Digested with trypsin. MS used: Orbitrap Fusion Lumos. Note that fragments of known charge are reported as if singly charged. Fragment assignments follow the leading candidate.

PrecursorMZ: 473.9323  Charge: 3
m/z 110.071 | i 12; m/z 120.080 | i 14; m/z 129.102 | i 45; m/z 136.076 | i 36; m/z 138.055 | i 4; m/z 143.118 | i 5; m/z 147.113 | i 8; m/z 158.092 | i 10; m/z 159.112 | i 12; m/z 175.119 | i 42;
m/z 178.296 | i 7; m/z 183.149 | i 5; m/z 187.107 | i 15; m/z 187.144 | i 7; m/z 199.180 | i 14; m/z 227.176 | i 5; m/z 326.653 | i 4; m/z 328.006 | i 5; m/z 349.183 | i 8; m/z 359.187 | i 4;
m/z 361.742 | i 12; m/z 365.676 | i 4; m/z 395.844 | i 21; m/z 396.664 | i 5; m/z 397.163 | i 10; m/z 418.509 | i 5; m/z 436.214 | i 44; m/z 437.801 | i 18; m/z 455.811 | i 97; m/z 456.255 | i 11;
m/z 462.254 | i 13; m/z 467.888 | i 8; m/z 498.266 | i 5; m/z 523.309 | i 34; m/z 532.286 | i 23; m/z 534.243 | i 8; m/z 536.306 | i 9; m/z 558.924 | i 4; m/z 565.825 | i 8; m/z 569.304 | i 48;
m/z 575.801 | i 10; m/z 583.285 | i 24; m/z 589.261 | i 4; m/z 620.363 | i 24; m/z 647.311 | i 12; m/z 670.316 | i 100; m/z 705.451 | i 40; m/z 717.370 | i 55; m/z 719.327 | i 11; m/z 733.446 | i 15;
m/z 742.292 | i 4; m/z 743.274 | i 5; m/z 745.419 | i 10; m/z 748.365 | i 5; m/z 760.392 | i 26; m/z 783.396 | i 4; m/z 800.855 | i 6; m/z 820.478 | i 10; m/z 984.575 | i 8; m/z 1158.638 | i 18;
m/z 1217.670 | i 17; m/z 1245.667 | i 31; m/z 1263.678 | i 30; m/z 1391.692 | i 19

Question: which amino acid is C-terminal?
R = arginine.

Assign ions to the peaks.
y6+ (670.316), y4+ (436.214), y1+ (175.119), b5-NH3+ (523.309), b12+ (1245.667), b6-NH3+ (620.363), y5+ (583.285), b11+ (1158.638), a12+ (1217.670), b7-NH3+ (733.446), imm. F (120.080), y11++ (575.801), y1-NH3+ (158.092), b8-NH3+ (820.478), b10++ (536.306), b9+ (984.575), y3+ (349.183), y7+ (783.396), y6-H2O++ (326.653)

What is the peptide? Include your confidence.
LRRGGPISFSSSR (high, 99%)

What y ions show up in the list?
y1, y3, y4, y5, y6, y7 and y11.

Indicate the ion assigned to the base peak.
The peak at m/z 670.316 is the ion y6+, which here means the last 6 residues (SFSSSR), charge 1+.

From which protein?
Myosin-10 (MYH10, P35580), residues 1928 to 1940.